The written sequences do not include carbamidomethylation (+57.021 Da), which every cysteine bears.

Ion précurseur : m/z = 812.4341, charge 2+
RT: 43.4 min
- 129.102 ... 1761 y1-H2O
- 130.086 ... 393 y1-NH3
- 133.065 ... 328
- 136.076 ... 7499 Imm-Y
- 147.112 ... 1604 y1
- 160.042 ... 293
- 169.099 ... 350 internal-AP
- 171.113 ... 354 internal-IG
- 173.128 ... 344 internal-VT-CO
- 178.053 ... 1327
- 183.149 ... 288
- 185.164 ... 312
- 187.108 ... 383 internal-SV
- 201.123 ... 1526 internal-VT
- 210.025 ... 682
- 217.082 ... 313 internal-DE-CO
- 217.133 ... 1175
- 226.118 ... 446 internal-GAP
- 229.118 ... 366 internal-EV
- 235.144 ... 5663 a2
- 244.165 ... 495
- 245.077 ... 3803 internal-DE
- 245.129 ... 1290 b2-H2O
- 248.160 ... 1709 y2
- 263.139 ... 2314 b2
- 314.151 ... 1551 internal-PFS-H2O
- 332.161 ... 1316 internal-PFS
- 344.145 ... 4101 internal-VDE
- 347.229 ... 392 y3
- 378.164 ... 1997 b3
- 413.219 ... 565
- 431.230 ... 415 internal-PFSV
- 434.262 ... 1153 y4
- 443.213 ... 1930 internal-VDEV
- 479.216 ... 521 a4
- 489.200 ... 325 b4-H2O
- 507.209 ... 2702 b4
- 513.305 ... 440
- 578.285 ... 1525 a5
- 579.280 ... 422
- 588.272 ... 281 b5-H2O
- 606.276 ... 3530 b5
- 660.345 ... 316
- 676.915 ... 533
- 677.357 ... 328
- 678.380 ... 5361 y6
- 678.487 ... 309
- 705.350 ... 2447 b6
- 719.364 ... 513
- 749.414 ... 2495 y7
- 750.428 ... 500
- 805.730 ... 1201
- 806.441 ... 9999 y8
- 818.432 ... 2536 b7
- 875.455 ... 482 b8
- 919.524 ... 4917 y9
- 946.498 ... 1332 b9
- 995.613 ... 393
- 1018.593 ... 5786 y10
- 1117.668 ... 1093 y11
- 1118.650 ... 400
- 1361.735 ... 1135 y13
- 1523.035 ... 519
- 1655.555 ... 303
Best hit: YVDEVVIGAPFSVTK
Confidence: 99%
PTMs: none; Elemental formula: C76H118N16O23; Theoretical neutral mass: 1622.8556 Da; Bond coverage: 12 of 14; Protein's organism: Dictyostelium discoideum; Observed mass: 1622.854 Da

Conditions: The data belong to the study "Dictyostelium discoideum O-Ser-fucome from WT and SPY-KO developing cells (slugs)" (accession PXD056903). The analysed material came from Dictyostelium discoideum. O-fucosylated proteins of Dictyostelium discoideum slugs were captured by immunoprecipitation with anti-O-Ser-fucose antibodies. Wild-type AX3 was compared with a spy knockout lacking the O-fucosyltransferase, using three biological replicates with three technical replicates each. Sample conditions: strain: AX3; genotype: wild type; treatment: immunoprecipitation with anti-O-Ser-fucose antibody; extract: anti-FOS immunoprecipitate. enzyme=trypsin. Recorded with HCD fragmentation (instrument: Q Exactive Plus).